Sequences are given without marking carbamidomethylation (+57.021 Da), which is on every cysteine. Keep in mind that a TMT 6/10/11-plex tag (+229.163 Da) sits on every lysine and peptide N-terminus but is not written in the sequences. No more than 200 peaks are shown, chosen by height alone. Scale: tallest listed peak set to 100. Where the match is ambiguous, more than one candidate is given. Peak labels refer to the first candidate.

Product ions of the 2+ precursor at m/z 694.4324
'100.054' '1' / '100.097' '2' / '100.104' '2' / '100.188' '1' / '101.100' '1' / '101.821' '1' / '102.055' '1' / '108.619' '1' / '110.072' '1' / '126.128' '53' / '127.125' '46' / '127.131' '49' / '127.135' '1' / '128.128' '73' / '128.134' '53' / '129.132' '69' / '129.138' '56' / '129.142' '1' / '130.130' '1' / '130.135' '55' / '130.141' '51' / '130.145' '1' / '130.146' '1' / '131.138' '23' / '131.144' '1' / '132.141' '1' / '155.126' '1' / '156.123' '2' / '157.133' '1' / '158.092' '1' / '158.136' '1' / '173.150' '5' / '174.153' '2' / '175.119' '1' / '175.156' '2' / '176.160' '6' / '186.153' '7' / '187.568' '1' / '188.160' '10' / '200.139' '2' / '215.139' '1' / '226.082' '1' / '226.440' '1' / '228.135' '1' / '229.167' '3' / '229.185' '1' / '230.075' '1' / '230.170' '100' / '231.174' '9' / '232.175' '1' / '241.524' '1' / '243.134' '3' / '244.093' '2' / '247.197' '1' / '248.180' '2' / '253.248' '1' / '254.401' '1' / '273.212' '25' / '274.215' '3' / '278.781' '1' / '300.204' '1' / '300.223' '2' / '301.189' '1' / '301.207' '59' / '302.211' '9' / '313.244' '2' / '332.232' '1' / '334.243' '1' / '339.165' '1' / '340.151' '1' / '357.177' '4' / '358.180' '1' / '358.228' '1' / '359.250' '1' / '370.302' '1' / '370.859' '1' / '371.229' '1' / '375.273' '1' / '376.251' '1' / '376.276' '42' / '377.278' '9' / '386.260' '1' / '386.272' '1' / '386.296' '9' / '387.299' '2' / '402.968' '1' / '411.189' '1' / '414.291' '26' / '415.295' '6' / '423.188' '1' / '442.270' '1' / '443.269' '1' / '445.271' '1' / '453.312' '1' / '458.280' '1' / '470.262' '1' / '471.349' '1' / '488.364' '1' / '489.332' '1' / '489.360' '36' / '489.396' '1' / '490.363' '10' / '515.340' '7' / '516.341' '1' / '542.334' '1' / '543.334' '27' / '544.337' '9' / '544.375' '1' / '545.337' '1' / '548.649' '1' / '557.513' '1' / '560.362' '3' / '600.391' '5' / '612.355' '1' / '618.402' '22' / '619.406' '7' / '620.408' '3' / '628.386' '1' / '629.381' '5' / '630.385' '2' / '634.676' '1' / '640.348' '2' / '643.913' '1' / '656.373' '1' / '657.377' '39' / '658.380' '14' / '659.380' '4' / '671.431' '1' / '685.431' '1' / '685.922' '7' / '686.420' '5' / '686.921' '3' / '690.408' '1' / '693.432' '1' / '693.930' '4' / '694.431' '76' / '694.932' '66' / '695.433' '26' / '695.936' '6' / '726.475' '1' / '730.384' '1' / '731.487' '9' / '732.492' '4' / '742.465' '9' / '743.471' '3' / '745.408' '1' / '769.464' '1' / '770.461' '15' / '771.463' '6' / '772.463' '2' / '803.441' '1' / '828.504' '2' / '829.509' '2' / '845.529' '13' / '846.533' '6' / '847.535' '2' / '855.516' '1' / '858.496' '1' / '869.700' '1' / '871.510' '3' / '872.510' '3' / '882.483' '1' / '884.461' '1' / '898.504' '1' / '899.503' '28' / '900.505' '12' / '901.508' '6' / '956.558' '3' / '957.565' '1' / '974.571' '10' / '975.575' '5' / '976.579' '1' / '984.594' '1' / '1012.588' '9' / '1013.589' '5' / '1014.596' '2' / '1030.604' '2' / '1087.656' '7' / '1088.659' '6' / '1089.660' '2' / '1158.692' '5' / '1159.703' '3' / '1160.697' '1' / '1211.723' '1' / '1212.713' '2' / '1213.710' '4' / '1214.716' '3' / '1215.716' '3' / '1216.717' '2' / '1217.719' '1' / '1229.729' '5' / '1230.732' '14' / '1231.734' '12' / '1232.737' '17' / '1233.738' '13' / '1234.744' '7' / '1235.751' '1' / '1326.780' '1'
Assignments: immonium E (102.055), tag reporter (126.128), tag reporter (127.125), tag reporter (127.131), tag reporter (127.135), tag reporter (128.128), tag reporter (128.134), tag reporter (129.132), tag reporter (129.138), tag reporter (129.142), tag reporter (130.130), tag reporter (130.135), tag reporter (130.141), tag reporter (130.145), tag reporter (130.146), tag reporter (131.138), tag reporter (131.144), tag reporter iso1 (132.141), internal-NI-CO (200.139), internal-LE-CO (215.139), internal-EN-H2O (226.082), internal-NI (228.135), cleaved tag (230.170), cleaved tag iso1 (231.174), cleaved tag iso2 (232.175), internal-LE (243.134), internal-EN (244.093), a1 (273.212), a1 iso1 (274.215), b1 (301.207), b1 iso1 (302.211), internal-LEN-H2O (339.165), internal-LEN (357.177), internal-LEN iso1 (358.180), y1-NH3 (359.250), y1 (376.276), y1 iso1 (377.278), a2 (386.296), a2 iso1 (387.299), b2 (414.291), b2 iso1 (415.295), internal-LENI (470.262), y2-H2O (471.349), y2 (489.360), y2 iso1 (490.363), a3 (515.340), a3 iso1 (516.341), b3 (543.334), b3 iso1 (544.337), b3 iso2 (545.337), y3-H2O (600.391), y3 (618.402), y3 iso1 (619.406), y3 iso2 (620.408), a4 (629.381), a4 iso1 (630.385), b4-NH3 (640.348), b4 (657.377), b4 iso1 (658.380), b4 iso2 (659.380), prec-H2O++ (685.431), prec-NH3++ (685.922), prec-NH3++ iso1 (686.420), prec-NH3++ iso2 (686.921), prec++ (694.431), prec++ iso1 (694.932), prec++ iso2 (695.433), prec++ iso3 (695.936), y4 (731.487), y4 iso1 (732.492), a5 (742.465), a5 iso1 (743.471), b5 (770.461), b5 iso1 (771.463), b5 iso2 (772.463), y5-NH3 (828.504), y5-NH3 iso1 (829.509), y5 (845.529), y5 iso1 (846.533), y5 iso2 (847.535), a6 (871.510), a6 iso1 (872.510), b6-NH3 (882.483), b6 (899.503), b6 iso1 (900.505), b6 iso2 (901.508), y6-H2O (956.558), y6-H2O iso1 (957.565), y6 (974.571), y6 iso1 (975.575), y6 iso2 (976.579), a7 (984.594), b7 (1012.588), b7 iso1 (1013.589), b7 iso2 (1014.596), y7 (1087.656), y7 iso1 (1088.659), y7 iso2 (1089.660)
Interpretation: ALENIELK (99%)
Mods: only the fixed ones; Molecular formula: C57[13C]8H112N12[15N]2O18; Theoretical neutral mass: 1386.8488 Da; Mass error: +1.0 ppm; Source protein: Large ribosomal subunit protein uL3-like (Rpl3l, E9PWZ3); Location: 359-366; Taxon: Mus musculus; Neutral mass: 1386.850 Da

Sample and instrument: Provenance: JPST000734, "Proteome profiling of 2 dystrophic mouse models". In terms of species, the sample is from Mus musculus. The sample: strain: C57BL/6 background; material: tibialis anterior muscle; health: mixed: healthy and Duchenne muscular dystrophy models; multiplexed genotypes: wild type, mdx, mdx52 (3 mice each); fraction: IEF fraction 52. Digestion protease: trypsin. Run on Q Exactive, fragmented with HCD.